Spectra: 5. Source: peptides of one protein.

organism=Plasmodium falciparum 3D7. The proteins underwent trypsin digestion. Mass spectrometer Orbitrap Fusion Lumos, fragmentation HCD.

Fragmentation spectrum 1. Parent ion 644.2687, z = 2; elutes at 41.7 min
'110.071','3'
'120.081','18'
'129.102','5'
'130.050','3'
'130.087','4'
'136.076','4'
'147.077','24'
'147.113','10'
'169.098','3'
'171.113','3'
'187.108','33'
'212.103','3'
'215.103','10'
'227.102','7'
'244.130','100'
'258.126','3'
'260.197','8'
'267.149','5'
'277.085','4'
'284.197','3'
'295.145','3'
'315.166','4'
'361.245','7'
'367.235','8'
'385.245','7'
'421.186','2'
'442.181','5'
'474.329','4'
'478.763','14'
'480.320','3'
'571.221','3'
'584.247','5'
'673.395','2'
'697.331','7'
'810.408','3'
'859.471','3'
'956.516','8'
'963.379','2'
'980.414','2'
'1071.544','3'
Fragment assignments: 147.077 y1, 244.130 y2, 315.166 y3, 295.145 b2, 442.181 b3, 571.221 b4, 130.050 y1-NH3, 227.102 y2-NH3, 980.414 b9-CH4SO, 267.149 a2, 169.098 internal AP, 277.085 internal M[Oxidation]E, 120.081 immonium F
Proposed peptides:
  FFM[Oxidation]ESNSNAPQ (0.99)

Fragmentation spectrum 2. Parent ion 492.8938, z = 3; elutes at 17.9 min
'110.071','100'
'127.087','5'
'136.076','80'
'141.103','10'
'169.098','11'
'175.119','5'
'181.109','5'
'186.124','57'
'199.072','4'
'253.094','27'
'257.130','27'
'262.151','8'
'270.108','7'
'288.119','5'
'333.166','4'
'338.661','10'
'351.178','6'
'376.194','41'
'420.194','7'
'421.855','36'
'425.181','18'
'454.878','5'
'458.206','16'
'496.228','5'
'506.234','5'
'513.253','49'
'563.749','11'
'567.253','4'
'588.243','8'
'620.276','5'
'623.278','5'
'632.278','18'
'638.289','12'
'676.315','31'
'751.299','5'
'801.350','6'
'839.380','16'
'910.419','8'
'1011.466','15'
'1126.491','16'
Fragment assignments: 175.119 y1, 262.151 y2, 376.194 y3, 513.253 y4, 257.130 y4^2, 676.315 y5, 338.661 y5^2, 839.380 y6, 420.194 y6^2, 910.419 y7, 1011.466 y8, 506.234 y8^2, 1126.491 y9, 563.749 y9^2, 632.278 y10^2, 421.855 y10^3, 454.878 y11^3, 351.178 b3, 567.253 b5, 638.289 b6, 801.350 b7, 496.228 y4-NH3, 623.278 y10-H2O^2, 333.166 b3-H2O, 620.276 b6-H2O, 186.124 a2, 253.094 internal HD, 270.108 internal DTA-H2O, 288.119 internal DTA, 425.181 internal HDTA, 110.071 immonium H, 136.076 immonium Y
Proposed peptides:
  NVHDTAYYHNSR (0.90)

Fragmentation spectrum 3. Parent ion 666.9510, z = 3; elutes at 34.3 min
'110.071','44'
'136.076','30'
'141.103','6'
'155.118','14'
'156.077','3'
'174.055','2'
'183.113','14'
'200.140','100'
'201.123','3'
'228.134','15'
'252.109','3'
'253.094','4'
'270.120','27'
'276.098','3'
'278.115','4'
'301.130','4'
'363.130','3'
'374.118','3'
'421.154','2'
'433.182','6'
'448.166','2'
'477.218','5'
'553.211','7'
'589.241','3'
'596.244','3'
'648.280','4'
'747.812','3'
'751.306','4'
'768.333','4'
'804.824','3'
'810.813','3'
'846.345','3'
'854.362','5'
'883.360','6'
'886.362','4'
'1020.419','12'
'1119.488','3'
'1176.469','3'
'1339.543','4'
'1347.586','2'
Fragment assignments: 270.120 y2, 433.182 y3, 596.244 y4, 768.333 y6, 883.360 y7, 1020.419 y8, 1119.488 y9, 747.812 y12^2, 804.824 y13^2, 886.362 y14^2, 228.134 b2, 252.109 y2-H2O, 253.094 y2-NH3, 751.306 y6-NH3, 854.362 y14-CH4SO^2, 200.140 a2, 278.115 internal YN, 301.130 internal YH, 110.071 immonium H, 136.076 immonium Y
Proposed peptides:
  NIYNM[Oxidation]NNVHDTAYYHN (0.99)

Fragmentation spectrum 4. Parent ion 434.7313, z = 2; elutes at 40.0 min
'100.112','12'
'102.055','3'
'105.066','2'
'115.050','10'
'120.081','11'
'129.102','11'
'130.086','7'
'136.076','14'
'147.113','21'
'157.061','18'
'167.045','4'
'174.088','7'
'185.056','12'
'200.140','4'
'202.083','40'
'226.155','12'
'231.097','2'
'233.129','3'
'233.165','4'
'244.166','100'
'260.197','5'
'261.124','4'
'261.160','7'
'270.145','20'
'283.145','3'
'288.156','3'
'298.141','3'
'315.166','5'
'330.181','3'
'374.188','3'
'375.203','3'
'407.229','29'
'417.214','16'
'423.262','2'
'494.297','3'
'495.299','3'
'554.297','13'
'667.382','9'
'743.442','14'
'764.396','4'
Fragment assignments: 147.113 y1, 244.166 y2, 407.229 y3, 554.297 y4, 667.382 y5, 202.083 b2, 315.166 b3, 129.102 y1-H2O, 130.086 y1-NH3, 226.155 y2-H2O, 764.396 y6-NH3, 185.056 b2-NH3, 298.141 b3-NH3, 174.088 a2, 233.129 internal YP-CO, 233.165 internal LF-CO, 261.124 internal YP, 261.160 internal LF, 375.203 internal NLF, 120.081 immonium F, 136.076 immonium Y
Proposed peptides:
  SNLFYPK (0.99)

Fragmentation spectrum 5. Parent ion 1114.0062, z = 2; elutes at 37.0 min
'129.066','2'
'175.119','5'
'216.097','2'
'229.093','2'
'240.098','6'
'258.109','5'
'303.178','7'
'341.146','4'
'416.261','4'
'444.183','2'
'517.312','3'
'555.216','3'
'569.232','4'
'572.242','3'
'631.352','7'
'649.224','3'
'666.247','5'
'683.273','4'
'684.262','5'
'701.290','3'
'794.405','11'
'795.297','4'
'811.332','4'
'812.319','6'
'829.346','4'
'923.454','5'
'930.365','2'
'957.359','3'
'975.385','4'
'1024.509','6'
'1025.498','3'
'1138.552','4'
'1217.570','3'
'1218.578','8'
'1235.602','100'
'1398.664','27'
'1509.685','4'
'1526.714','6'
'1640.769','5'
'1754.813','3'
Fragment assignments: 175.119 y1, 303.178 y2, 416.261 y3, 517.312 y4, 631.352 y5, 923.454 y7, 1024.509 y8, 1138.552 y9, 1235.602 y10, 1398.664 y11, 1526.714 y12, 1640.769 y13, 1754.813 y14, 258.109 b2, 701.290 b6, 829.346 b7, 1218.578 y10-NH3, 1509.685 y12-NH3, 240.098 b2-H2O, 341.146 b3-H2O, 569.232 b5-H2O, 683.273 b6-H2O, 684.262 b6-NH3, 811.332 b7-H2O, 812.319 b7-NH3, 975.385 b8-NH3, 216.097 internal TN, 229.093 internal NN, 444.183 internal TNNN
Proposed peptides:
  EQTNNNQYPNTEYNTIQR (0.99)

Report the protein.
Merozoite surface protein MSA180 (PF3D7_1014100, Q8IJQ4).

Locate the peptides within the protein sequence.
NIYNMNNVHDTAYYHN (703-718), NVHDTAYYHNSR (709-720), EQTNNNQYPNTEYNTIQR (1085-1102), SNLFYPK (1246-1252), FFMESNSNAPQ (1348-1358).

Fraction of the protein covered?
Of 1455 residues, they cover 54 (4%).